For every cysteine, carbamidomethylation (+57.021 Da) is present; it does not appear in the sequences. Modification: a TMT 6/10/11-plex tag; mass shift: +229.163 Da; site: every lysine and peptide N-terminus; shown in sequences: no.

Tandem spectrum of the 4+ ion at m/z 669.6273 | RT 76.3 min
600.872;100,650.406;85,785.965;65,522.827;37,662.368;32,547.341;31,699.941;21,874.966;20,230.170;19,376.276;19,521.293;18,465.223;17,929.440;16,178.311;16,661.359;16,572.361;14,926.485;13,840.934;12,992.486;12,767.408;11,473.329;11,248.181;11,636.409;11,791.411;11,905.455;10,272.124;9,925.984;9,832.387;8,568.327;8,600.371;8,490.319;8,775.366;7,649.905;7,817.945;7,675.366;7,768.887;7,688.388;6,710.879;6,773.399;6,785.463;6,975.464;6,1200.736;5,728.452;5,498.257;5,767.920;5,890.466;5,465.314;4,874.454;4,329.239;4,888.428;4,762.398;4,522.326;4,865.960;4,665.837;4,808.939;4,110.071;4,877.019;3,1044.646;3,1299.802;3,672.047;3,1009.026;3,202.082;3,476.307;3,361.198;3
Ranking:
1. KASLADVGVVGDLSNEDGNK: very strong
PTMs: only the fixed ones
Formula: C106[13C]12H198N27[15N]3O39
Calculated monoisotopic mass: 2674.4746 Da
Matched intensity: 62%
Bond coverage: 15 of 19
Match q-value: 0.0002
Precursor neutral mass: 2674.480 Da
Residues whose order the peaks leave open: K1-A5
Peak labels: 202.082 is int SN, 230.170 is tag ion, 272.124 is int DVG, 376.276 is y_1, 465.314 is b_5^2, 490.319 is y_2, 522.827 is b_6^2, 547.341 is y_3, 572.361 is b_7^2, 600.872 is b_8^2, 650.406 is b_9^2, 662.368 is y_4, 699.941 is b_10^2, 728.452 is b_11^2, 773.399 is y_5-18, 785.965 is b_12^2, 791.411 is y_5, 877.019 is b_14-18^2, 888.428 is y_6-17, 905.455 is y_6, 975.464 is y_7-17, 992.486 is y_7, 1044.646 is b_6, 1200.736 is b_8, 1299.802 is b_9

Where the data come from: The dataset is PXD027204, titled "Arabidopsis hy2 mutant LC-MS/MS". organism=Arabidopsis thaliana. Sample conditions: strain: Col-4; material: seedlings; genotype: wild type; medium: half-strength Murashige and Skoog, 1% sucrose, agar; fraction: 5. Proteolysis was carried out with trypsin. Precursors were fragmented using HCD; instrument: Orbitrap Fusion Lumos.